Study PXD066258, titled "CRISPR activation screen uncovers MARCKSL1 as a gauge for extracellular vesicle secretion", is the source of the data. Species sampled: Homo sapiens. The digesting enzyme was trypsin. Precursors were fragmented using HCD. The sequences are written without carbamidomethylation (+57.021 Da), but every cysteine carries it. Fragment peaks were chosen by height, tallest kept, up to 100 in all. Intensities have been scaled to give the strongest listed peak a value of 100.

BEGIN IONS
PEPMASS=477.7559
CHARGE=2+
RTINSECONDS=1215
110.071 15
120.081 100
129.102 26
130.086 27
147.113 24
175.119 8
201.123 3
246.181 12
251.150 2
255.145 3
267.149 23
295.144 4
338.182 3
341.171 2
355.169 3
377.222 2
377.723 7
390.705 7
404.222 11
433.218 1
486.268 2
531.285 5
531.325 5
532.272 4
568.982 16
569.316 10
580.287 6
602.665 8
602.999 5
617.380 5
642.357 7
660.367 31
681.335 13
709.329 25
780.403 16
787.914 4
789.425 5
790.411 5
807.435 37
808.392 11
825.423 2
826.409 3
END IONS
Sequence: FFEREVK
Assignment confidence: confident, 99%
PTMs: none | Molecular formula: C45H67N11O12 | Theoretical neutral mass: 953.4971 Da | Precursor mass error: +0.2 ppm | Bonds covered: 6 of 6 | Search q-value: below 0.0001 | Precursor neutral mass: 953.497 Da
Assignments: [(120.081, "F immonium"), (807.435, "y6"), (660.367, "y5"), (130.086, "y1-NH3"), (129.102, "y1-H2O"), (709.329, "b5"), (147.113, "y1"), (267.149, "a2"), (780.403, "a6"), (681.335, "a5"), (246.181, "y2"), (404.222, "y6++"), (808.392, "b6"), (642.357, "y5-H2O"), (580.287, "b4"), (790.411, "y6-NH3"), (789.425, "y6-H2O"), (531.325, "y4"), (295.144, "b2"), (355.169, "b5++"), (433.218, "internal FER")]